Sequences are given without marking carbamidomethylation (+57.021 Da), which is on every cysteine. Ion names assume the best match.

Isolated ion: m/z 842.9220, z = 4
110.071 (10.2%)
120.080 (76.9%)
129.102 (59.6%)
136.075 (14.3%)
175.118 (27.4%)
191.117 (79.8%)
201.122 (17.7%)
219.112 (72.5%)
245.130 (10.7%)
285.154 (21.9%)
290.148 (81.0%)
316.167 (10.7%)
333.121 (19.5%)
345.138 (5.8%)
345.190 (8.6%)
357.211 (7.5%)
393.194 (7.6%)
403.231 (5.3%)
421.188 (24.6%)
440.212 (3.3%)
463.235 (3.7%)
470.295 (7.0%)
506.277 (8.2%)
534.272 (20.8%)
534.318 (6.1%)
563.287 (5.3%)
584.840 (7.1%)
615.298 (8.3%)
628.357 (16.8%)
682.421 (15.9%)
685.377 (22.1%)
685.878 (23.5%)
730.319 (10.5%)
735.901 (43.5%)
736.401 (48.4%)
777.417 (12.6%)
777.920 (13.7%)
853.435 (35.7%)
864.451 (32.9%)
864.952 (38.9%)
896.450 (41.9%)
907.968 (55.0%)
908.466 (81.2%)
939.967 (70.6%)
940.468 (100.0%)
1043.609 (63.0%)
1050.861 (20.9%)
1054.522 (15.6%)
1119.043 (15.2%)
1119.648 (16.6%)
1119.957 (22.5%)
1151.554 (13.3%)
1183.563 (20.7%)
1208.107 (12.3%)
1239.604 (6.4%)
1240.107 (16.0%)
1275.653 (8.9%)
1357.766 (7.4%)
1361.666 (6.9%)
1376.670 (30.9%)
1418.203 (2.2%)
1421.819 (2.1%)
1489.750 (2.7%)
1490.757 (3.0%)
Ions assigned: 940.47 [y18²⁺] | 908.47 [y18-CH4SO²⁺] | 290.15 [b3] | 191.12 [a2] | 120.08 [imm F] | 219.11 [b2] | 736.40 [y14²⁺] | 853.44 [y16²⁺] | 1376.67 [b12] | 175.12 [y1] | 421.19 [b4] | 685.88 [y13²⁺] | 1050.86 [y29³⁺] | 534.27 [b5] | 1183.56 [y22²⁺] | 201.12 [int(IS)] | 628.36 [y12²⁺] | 1240.11 [y23²⁺] | 682.42 [y6] | 1054.52 [y20²⁺] | 1119.04 [y21²⁺] | 1151.55 [y22-CH4SO²⁺] | 1208.11 [y23-CH4SO²⁺] | 316.17 [int(AMI)] | 245.13 [int(MI)] | 506.28 [a5] | 393.19 [a4] | 357.21 [int(IDK)] | 584.84 [y11²⁺] | 470.30 [int(IIDK)] | 1361.67 [y25²⁺] | 534.32 [y10²⁺] | 463.24 [int(FAMI)] | 1490.76 [b13 iso1] | 1489.75 [b13] | 1418.20 [y26²⁺]
Candidate: AFAMIIDKLEEDISSSM(ox)TN(deam)STAASRPPVTLR - 35%; else none of these - 65%
Neutral mass: 3367.659 Da

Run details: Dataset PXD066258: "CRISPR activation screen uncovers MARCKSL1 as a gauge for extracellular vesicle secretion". The sample comes from Homo sapiens. The proteins had been digested by trypsin. Which fragmentation method? HCD.